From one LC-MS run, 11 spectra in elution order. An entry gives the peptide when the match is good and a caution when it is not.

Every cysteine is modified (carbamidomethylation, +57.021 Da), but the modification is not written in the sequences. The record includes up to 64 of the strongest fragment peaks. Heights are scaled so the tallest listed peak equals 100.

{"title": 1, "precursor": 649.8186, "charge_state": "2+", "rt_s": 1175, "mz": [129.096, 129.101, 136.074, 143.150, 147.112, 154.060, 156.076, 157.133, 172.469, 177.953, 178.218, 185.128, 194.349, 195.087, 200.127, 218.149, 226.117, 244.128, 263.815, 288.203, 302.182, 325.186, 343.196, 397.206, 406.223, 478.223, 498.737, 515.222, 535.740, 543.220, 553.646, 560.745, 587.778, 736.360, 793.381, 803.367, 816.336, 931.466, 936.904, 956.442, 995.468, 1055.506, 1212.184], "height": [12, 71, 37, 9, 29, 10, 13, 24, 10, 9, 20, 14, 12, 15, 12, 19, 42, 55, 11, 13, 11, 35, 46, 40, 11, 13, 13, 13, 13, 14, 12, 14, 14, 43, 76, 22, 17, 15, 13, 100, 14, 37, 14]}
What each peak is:
y1-H2O: 129.101
immonium Y: 136.074
y1: 147.112
y2: 218.149
b2-H2O: 226.117
b2: 244.128
b3-H2O: 325.186
b3: 343.196
y7: 736.360
y8: 793.381
y9: 956.442
y10: 1055.506
Likeliest peptide: DKVYGP[Oxidation]GNAYAK, probability 0.50
Neutral mass: 1297.623 Da

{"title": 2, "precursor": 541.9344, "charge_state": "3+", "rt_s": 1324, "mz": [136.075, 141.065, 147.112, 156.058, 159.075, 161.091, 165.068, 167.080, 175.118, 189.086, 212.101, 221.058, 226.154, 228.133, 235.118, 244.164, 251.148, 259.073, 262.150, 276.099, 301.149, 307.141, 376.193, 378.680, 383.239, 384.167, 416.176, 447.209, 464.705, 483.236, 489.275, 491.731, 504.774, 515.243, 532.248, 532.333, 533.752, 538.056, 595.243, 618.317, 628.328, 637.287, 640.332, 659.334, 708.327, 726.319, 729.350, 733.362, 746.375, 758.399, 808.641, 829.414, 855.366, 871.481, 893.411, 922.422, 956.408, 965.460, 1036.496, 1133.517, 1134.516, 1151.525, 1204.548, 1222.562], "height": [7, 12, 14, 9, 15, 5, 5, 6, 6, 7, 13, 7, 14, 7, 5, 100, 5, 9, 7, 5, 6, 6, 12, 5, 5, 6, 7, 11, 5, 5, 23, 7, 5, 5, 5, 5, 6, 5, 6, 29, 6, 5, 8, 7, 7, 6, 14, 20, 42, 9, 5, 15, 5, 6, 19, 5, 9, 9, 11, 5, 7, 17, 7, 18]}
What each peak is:
b2-H2O: 141.065
y1: 147.112
b2: 159.075
b3-H2O: 212.101
y2-H2O: 226.154
y2: 244.164
int DGK: 301.149
b5: 416.176
b10^2: 483.236
y9^2: 504.774
y12^2: 640.332
y6: 659.334
y14^2: 733.362
y7: 758.399
y8: 871.481
b10: 965.460
Likeliest peptide: GTADAGE[Methyl]HIVDGKDPK, probability 0.85
Protein match: Uncharacterized conserved protein UCP016719 (Fjoh_4816, A5FAF7)
Neutral mass: 1622.781 Da

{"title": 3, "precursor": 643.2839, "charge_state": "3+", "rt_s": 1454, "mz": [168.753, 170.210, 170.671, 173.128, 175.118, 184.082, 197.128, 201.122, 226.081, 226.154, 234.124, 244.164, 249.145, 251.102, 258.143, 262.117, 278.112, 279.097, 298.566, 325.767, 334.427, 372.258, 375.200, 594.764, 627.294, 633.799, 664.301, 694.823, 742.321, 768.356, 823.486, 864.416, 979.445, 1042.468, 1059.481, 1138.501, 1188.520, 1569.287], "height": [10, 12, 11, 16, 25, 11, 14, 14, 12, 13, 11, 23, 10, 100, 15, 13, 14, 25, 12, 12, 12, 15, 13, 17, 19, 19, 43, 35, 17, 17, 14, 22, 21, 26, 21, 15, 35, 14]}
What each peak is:
int TV-CO: 173.128
int TV: 201.122
y2-H2O: 226.154
int NF-CO: 234.124
y2: 244.164
a2: 251.102
int NF: 262.117
int YN: 278.112
b2: 279.097
y3: 372.258
y10^2: 594.764
y12^2: 694.823
y13^2: 768.356
y9: 1059.481
y10: 1188.520
Likeliest peptide: DYNFTVENM[Oxidation]SAH[Oxidation]DKPK, probability 0.35
Neutral mass: 1926.830 Da

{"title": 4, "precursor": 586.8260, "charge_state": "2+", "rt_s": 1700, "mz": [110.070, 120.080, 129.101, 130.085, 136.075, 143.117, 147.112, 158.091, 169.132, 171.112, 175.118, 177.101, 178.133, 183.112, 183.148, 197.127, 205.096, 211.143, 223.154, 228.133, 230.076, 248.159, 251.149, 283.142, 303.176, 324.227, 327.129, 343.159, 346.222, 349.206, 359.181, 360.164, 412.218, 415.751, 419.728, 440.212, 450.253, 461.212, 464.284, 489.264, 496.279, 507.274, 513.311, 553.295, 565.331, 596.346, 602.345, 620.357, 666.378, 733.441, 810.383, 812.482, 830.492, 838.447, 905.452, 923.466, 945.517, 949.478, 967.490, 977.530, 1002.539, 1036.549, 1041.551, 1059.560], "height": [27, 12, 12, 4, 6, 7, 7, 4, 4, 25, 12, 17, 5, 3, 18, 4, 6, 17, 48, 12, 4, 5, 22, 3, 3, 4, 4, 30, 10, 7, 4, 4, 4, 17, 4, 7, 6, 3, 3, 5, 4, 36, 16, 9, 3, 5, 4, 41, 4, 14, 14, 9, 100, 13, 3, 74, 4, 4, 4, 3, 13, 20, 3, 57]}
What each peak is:
y1-H2O: 129.101
y1-NH3: 130.085
a2: 143.117
y1: 147.112
b2: 171.112
int PI-CO: 183.148
int PI: 211.143
b3: 228.133
int GGD: 230.076
y2: 248.159
int PII: 324.227
int GGDP: 327.129
b4: 343.159
y3: 349.206
a5: 412.218
y8^2: 415.751
b5: 440.212
y4: 450.253
y5-H2O: 489.264
y5: 507.274
b6: 553.295
y6-H2O: 602.345
y6: 620.357
b7: 666.378
y7: 733.441
y8-H2O: 812.482
y8: 830.492
y9: 945.517
y10: 1002.539
y11-H2O: 1041.551
y11: 1059.560
Likeliest peptide: IGGDPIIGTTTK, probability 0.99
Protein match: Succinate--CoA ligase [ADP-forming] subunit alpha (sucD, A5FFV4)
Neutral mass: 1171.637 Da

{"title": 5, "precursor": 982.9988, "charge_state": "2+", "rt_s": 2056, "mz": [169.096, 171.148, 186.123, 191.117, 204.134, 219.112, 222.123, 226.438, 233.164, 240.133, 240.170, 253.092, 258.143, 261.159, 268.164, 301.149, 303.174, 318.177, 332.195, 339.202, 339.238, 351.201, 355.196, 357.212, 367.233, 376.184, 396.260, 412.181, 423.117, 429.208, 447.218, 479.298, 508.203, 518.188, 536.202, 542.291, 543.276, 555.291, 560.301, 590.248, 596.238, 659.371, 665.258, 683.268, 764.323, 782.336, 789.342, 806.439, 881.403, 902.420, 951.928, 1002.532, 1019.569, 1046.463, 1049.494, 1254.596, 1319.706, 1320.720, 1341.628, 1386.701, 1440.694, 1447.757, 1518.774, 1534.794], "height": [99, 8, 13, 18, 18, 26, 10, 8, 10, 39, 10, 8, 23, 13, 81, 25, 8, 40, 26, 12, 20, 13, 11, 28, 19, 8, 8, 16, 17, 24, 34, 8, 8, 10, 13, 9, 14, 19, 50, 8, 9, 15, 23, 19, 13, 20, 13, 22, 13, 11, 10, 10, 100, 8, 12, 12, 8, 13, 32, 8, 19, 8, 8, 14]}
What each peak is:
y2-H2O: 186.123
y2: 204.134
b2-H2O: 240.133
b2: 258.143
int PAV: 268.164
y3-NH3: 301.149
y3: 318.177
b3: 355.196
int AVVS: 357.212
int PAVV: 367.233
int DLF: 376.184
int KPAV: 396.260
int SGM[Dioxidation]D: 423.117
y4-H2O: 429.208
y4: 447.218
y5-H2O: 542.291
y5-NH3: 543.276
y5: 560.301
y6: 659.371
y7: 806.439
y11: 1254.596
y12: 1341.628
y13: 1440.694
b14: 1518.774
Likeliest peptide: EKPAVVSGM[Dioxidation]DLFVIENGK, probability 0.90
Protein match: Glyoxalase/bleomycin resistance protein/dioxygenase (Fjoh_3191, A5FF04)
Neutral mass: 1963.983 Da

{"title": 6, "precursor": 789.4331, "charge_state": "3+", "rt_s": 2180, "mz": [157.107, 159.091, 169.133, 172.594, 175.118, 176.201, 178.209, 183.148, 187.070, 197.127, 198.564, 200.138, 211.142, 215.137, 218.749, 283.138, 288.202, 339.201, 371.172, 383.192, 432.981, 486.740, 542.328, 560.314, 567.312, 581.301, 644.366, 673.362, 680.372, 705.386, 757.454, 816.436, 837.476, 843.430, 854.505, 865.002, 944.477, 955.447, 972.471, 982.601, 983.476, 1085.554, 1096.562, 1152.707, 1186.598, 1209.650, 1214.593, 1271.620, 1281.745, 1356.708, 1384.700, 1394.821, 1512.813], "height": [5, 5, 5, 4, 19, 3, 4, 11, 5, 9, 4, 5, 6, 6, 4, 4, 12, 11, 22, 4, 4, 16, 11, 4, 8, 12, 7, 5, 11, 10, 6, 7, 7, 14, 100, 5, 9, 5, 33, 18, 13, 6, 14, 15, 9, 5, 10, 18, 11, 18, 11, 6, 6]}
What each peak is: nothing assigned
Likeliest peptide: unassigned
Neutral mass: 2365.277 Da

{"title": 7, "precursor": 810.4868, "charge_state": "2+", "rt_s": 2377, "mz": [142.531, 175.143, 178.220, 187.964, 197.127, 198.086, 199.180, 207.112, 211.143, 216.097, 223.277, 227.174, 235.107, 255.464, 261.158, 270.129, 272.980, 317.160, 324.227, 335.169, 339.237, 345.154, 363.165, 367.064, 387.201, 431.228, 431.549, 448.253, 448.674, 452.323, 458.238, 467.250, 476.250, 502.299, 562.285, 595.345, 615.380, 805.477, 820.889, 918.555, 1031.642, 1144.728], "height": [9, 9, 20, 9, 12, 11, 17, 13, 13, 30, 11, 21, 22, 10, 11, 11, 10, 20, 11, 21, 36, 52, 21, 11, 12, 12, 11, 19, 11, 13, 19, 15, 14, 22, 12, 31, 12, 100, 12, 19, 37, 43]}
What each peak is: nothing assigned
Likeliest peptide: none found
Neutral mass: 1618.959 Da

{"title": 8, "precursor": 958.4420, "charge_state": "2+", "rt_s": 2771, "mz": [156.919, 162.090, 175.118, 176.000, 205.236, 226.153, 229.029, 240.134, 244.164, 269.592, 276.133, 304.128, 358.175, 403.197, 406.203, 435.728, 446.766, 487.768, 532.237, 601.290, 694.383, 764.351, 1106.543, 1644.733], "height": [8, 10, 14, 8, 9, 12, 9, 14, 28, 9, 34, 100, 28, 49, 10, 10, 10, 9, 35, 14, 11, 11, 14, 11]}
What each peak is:
a1: 162.090
y2-H2O: 226.153
y2: 244.164
a2: 276.133
b2: 304.128
b3: 403.197
b4: 532.237
y5: 601.290
y6: 764.351
y9: 1106.543
Likeliest peptide: [Delta:H(2)C(2)]-YNVEFMTQIYNDQPK, probability 0.90
Protein match: L-glutamate gamma-semialdehyde dehydrogenase (Fjoh_1753, A5FJ30)
Neutral mass: 1914.869 Da

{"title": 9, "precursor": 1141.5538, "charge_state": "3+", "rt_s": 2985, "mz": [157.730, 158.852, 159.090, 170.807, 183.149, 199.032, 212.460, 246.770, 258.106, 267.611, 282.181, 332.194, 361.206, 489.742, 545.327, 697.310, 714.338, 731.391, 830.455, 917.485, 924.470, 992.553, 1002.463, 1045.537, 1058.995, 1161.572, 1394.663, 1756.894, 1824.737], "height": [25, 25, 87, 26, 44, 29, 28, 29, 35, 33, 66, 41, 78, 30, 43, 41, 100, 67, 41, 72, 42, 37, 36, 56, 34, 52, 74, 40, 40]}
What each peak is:
immonium W: 159.090
int GEA: 258.106
int PIA: 282.181
int IAF: 332.194
y3: 361.206
b9-NH3^2: 489.742
y5: 545.327
b6-NH3: 697.310
b6: 714.338
y7: 731.391
y8: 830.455
y9: 917.485
b8: 924.470
y10: 1045.537
y13: 1394.663
Likeliest peptide: NKDENLPIAFLISGDGGWTSFDQSVGEALAE[Methyl]K, probability 0.40
Neutral mass: 3421.640 Da

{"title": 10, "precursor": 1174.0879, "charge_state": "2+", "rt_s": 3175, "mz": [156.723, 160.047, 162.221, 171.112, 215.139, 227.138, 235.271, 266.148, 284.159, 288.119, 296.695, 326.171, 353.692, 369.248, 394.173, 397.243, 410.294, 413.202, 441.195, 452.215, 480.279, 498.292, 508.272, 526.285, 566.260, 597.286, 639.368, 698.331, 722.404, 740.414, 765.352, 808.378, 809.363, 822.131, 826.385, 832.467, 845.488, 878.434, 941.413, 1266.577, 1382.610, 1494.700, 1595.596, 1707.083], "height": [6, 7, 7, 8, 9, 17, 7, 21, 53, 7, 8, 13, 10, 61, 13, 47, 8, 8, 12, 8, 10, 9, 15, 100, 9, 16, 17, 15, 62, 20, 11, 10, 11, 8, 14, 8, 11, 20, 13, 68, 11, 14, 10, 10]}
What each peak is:
int GL: 171.112
int IT: 215.139
b2: 227.138
b3-H2O: 266.148
b3: 284.159
int TGE: 288.119
int LDP: 326.171
a4: 369.248
b4: 397.243
int LDPD: 441.195
a5: 498.292
b5-H2O: 508.272
b5: 526.285
y5: 597.286
b6: 639.368
y6: 698.331
b7-H2O: 722.404
b7: 740.414
y7-H2O: 808.378
y7-NH3: 809.363
y7: 826.385
y8: 941.413
y11: 1266.577
y13: 1494.700
Likeliest peptide: [Delta:H(2)C(2)]-LSGLEITILDPDLDQTGEYTK, probability 0.90
Protein match: Arginase/agmatinase/formiminoglutamase (Fjoh_4687, A5FAT5)
Neutral mass: 2346.161 Da

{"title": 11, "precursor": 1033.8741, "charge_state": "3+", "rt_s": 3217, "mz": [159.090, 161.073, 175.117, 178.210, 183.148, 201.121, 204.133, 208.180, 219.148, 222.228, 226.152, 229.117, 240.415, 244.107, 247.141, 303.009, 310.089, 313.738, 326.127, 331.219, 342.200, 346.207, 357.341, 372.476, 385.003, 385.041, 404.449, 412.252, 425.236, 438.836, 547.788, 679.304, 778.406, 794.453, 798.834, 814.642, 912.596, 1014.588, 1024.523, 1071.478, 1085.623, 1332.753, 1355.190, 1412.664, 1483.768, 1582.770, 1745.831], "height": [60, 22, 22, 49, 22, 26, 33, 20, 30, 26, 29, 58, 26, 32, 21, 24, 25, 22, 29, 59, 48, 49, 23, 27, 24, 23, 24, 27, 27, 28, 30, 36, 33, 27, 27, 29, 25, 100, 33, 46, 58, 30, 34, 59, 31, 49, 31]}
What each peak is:
immonium W: 159.090
a2: 201.121
y2: 204.133
b2: 229.117
b3: 342.200
y4: 346.207
int ALNL: 412.252
b7: 778.406
y11: 1014.588
y12: 1085.623
b13: 1412.664
b15: 1582.770
Likeliest peptide: DIILAN[Deamidated]HTYNAGQIGWFVAGSALNLIAAGK, probability 0.75; DIILANHTYN[Deamidated]AGQIGWFVAGSALNLIAAGK, probability 0.05
Positional isomers that this scan does not fully resolve.
Neutral mass: 3098.600 Da

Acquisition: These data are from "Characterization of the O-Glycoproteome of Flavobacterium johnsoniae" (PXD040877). Material from Flavobacterium johnsoniae UW101 was analysed. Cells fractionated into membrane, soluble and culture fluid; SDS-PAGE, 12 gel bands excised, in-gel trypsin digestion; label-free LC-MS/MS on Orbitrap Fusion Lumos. Sample details: strain: UW101; material: soluble fraction; extract: SDS-PAGE gel bands, trypsin digest. The proteins were cleaved with trypsin. The spectra were recorded on Orbitrap Fusion Lumos.